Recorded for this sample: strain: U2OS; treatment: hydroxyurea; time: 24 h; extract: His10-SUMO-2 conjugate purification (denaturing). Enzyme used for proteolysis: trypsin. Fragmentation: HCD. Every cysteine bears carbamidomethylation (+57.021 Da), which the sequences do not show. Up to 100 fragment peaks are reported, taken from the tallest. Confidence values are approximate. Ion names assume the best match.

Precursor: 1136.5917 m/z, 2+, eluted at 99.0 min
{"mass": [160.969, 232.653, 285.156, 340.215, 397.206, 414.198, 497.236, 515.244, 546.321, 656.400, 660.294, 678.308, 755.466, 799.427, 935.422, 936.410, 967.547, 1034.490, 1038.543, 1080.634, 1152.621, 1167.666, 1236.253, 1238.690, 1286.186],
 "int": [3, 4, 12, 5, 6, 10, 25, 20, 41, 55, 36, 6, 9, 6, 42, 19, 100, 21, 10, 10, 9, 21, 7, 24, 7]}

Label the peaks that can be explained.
{"y6": 656.40, "y7": 755.47, "y9": 967.55, "y10": 1080.63, "y11": 1167.67, "y12": 1238.69, "b3": 285.16, "b4": 414.20, "b5": 515.24, "b6": 678.31, "b8": 935.42, "b9": 1034.49, "b5-H2O": 497.24, "b6-H2O": 660.29, "int PADL": 397.21}

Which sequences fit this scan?
1. [+43.0058]-GAIETYQEVASLPDVPADLLK	99%

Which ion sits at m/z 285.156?
m/z 285.156 is identified as b3, representing the first 3 residues (GAI), charge 1+.

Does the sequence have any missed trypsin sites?
Zero.